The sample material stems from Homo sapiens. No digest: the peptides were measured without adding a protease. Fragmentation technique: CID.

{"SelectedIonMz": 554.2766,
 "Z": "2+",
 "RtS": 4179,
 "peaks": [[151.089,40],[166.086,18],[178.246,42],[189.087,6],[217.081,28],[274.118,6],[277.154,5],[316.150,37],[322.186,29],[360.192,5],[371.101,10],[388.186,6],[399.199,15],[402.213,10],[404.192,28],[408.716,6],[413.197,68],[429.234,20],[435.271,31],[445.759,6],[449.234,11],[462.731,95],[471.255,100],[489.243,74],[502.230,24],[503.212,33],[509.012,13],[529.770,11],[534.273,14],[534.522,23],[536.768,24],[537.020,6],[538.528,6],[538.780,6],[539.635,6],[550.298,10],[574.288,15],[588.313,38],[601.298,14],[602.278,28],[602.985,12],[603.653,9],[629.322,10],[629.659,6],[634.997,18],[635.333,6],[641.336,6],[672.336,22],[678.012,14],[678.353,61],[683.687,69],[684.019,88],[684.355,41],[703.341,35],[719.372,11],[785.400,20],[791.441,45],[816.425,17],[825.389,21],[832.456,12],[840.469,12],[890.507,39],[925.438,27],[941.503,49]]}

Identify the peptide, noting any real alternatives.
QYIDVSHVF
Match confidence: 99%
Other candidates: none in contention

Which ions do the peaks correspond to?
ion	m/z
y1	166.086
b2-H2O	274.118
b3-NH3	388.186
y3	402.213
y7 2+	408.716
b7-H2O 2+	413.197
b8-H2O 2+	462.731
y4	489.243
b4-H2O	502.230
b4-NH3	503.212
y5	588.313
b5-H2O	601.298
b5-NH3	602.278
y6	703.341
y7	816.425
b7-H2O	825.389
b8-NH3	925.438
Another precursor seems to contribute: SEVLQDLRF/2 at m/z 553.80, with b2 217.081, b3 316.150, y2 322.186, b4 429.234, y3 435.271, y4 550.298, y5 678.353, b7 785.400, y6 791.441, y7 890.507, b8 941.503